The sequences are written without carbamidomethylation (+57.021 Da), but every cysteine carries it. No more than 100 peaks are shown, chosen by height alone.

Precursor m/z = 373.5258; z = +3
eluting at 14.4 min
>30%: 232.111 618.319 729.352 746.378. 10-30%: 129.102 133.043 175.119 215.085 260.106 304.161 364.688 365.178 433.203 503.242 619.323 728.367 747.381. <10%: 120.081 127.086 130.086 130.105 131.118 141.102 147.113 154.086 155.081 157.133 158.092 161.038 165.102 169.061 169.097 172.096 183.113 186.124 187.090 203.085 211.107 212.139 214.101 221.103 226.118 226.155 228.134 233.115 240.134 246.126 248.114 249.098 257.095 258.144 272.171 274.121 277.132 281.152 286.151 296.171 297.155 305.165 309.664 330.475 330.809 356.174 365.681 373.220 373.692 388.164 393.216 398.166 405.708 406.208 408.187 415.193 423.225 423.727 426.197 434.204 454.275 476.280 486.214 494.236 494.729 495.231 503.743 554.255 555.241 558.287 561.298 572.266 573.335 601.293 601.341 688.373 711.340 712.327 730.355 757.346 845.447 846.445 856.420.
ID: ICVQGKEER, probability 99%
Modified residues: only the fixed ones
Molecular formula: C45H79N15O16S
Monoisotopic mass: 1117.5550 Da
Bond coverage: 8 of 8
Observed mass: 1117.556 Da
Order taken from the database: none
Fragment matches:
imm. C(cam)	133.043
y1-NH3	158.092
y1	175.119
internal GK	186.124
internal VQ	228.134
internal CV-CO	232.111
internal CV-CO isotope	233.115
internal KE-H2O	240.134
a2	246.126
internal KE	258.144
internal CV	260.106
b2	274.121
y4^2+	281.152
y2-H2O	286.151
y2	304.161
y2 isotope	305.165
y5^2+	309.664
y6-H2O^2+	364.688
y6-NH3^2+	365.178
y6-NH3^2+ isotope	365.681
internal CVQ	388.164
y3-H2O	415.193
y7^2+	423.225
y7^2+ isotope	423.727
y3	433.203
y3 isotope	434.204
y8-H2O^2+	494.236
y8-NH3^2+	494.729
y8-NH3^2+ isotope	495.231
y8^2+	503.242
y8^2+ isotope	503.743
y4	561.298
y5-NH3	601.293
y5	618.319
y5 isotope	619.323
y6-H2O	728.367
y6-NH3	729.352
y6-NH3 isotope	730.355
y6	746.378
y6 isotope	747.381
y7	845.447
y7 isotope	846.445

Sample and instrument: Species sampled: Homo sapiens. Sample conditions: clinical group: histologically normal; time: fetal; material: gut; extract: basic reversed-phase peptide fractionation; method: basic reversed-phase fractionation, LTQ Orbitrap Elite; fraction: 24. Proteins were subjected to digestion with trypsin. Tandem mass spectra were obtained by HCD.